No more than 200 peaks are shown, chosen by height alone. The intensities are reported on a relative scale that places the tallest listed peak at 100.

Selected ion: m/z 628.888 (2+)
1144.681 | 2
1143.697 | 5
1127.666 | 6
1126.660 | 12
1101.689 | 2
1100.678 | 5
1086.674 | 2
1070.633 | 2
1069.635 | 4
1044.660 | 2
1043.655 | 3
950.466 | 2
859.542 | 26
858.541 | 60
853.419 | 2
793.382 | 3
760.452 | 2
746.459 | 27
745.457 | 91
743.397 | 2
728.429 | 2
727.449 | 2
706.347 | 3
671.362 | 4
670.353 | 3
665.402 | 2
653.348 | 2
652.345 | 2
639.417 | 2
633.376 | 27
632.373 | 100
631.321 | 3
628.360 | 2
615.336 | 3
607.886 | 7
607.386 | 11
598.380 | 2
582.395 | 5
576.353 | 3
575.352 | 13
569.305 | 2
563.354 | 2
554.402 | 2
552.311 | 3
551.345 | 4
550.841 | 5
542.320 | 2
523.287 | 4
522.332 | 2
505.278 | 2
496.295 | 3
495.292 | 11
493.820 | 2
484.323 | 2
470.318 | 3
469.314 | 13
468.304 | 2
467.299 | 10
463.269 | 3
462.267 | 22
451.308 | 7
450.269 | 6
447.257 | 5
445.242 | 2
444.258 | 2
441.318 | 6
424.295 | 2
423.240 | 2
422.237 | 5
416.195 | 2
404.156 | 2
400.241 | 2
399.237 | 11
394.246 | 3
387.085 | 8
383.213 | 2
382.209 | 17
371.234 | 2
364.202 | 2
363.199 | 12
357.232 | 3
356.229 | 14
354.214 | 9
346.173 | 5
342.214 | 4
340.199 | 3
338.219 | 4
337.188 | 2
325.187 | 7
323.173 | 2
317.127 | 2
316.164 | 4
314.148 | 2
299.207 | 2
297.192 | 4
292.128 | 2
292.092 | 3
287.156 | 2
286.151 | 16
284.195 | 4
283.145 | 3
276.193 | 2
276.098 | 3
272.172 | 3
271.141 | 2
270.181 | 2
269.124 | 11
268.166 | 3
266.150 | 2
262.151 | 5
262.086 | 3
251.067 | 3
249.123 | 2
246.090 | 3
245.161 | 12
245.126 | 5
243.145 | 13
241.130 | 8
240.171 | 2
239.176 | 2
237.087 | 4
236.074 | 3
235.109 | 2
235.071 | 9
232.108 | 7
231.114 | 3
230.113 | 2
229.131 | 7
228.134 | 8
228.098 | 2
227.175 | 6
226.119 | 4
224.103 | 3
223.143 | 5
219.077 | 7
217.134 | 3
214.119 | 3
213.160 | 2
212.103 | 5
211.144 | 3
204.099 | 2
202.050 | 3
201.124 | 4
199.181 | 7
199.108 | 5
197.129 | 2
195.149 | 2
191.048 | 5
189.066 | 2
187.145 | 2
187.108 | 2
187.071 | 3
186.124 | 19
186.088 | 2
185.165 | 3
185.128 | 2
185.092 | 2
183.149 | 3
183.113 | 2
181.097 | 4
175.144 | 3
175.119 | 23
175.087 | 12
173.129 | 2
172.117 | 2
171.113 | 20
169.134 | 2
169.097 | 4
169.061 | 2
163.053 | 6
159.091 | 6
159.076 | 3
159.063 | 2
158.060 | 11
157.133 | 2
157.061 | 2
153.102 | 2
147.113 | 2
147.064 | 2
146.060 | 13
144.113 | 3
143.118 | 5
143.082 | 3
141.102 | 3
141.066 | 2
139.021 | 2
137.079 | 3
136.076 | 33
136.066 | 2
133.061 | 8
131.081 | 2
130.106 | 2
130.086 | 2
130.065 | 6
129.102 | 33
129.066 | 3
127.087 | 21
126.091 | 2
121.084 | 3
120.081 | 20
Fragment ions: no ion series assigned
Match: no reliable match
Measured neutral mass: 1255.761 Da

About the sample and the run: Photoaffinity probe (7.5 µM) labelling with UV crosslinking, then click chemistry to biotin-TAMRA. Streptavidin enrichment with on-bead trypsin/Lys-C digestion, or in-gel digestion. Nano-LC on a 50 cm C18 column, DDA on Q Exactive Plus/HF. Peptides were generated by digestion with trypsin.